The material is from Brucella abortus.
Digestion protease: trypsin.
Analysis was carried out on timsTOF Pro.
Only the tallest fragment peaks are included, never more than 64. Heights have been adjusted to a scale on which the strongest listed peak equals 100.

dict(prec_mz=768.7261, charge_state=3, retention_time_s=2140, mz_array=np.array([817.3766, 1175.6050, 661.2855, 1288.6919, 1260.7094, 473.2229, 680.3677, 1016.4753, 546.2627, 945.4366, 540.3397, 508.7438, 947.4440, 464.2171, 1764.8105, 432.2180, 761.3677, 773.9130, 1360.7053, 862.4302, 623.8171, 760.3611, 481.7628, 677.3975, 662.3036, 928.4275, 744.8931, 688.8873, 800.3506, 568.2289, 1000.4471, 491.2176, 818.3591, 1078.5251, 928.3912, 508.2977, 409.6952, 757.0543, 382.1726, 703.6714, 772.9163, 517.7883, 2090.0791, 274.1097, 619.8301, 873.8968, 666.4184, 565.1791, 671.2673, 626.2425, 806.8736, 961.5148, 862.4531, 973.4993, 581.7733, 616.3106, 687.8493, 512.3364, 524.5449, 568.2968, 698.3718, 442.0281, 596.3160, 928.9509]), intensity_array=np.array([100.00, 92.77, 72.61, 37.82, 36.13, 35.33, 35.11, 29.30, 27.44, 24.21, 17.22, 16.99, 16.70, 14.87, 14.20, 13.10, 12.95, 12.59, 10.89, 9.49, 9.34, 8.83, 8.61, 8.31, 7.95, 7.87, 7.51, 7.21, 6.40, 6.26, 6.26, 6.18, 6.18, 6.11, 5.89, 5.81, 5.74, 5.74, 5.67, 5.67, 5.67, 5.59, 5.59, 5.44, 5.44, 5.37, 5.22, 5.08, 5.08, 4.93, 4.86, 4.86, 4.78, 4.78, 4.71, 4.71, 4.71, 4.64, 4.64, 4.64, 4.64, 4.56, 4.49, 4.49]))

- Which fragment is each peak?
  y4+ (432.22); y5+ +N (546.26); y6+ +D (661.29); y7+ +V (760.36); y8+ +G (817.38); y9+ +Q (945.44); y9++ (473.22); y10+ +A (1016.48); y10++ (508.74); y17+ (1764.81); y20+ +VLL (2090.08); b5+ (540.34); b6+ +H (677.40); b11+ (1175.61); b12+ +I (1288.69); b13++ +A (680.37); b15++ +QG (772.92); y8-NH3+ (800.35); y9-H2O++ (464.22)

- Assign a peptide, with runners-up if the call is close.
  VDVLLHPQSADIAQGVDNAADR (99%)